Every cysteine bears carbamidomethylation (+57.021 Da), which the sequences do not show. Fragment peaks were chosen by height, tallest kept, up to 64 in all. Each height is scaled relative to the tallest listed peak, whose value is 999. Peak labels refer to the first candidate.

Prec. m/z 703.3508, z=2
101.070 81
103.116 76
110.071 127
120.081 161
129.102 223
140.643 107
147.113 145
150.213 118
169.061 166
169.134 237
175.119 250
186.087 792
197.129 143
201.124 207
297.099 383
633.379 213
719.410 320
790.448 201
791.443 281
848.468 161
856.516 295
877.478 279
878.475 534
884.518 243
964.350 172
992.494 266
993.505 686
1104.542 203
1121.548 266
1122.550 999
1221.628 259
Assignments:
169.061 → b2-17
175.119 → y1
186.087 → b2
719.410 → y7
790.448 → y8
877.478 → y9
992.494 → y10
1121.548 → y11
Hits:
#1 ANVEDSASGSLSLR | almost certain, 99%
Chemical formula: C56H96N18O24
Mass error: +1.8 ppm
Share of listed intensity explained: 30%
Bond coverage: 7 of 13
Source protein: Acyltransferase domain-containing protein (TGME49_223910, A0A125YL01)
Species: Toxoplasma gondii

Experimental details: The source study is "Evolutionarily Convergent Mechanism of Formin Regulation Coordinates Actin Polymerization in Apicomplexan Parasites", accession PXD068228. The origin of the sample is Toxoplasma gondii ME49. The sample: strain: ME49; extract: in-gel tryptic digest. Enzyme: trypsin. Recorded on Orbitrap Eclipse.